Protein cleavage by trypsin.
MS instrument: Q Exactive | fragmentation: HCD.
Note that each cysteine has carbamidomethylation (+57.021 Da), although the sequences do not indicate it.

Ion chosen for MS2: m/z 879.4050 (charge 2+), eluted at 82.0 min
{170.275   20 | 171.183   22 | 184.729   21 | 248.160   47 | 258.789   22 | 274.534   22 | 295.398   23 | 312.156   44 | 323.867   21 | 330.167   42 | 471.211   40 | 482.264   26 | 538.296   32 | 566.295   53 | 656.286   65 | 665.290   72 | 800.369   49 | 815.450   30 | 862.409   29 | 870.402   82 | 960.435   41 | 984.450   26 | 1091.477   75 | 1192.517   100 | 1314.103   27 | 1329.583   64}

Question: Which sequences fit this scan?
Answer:
1. LSEVHTMGEEYSFTK - high

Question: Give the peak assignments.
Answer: 248.16 -> y2+, 482.26 -> y4+, 960.44 -> y8+, 1091.48 -> y9+, 1192.52 -> y10+, 1329.58 -> y11+, 665.29 -> y11++, 330.17 -> b3+, 566.30 -> b5+, 984.45 -> b9+, 656.29 -> y11-H2O++, 312.16 -> b3-H2O+, 870.40 -> p-H2O++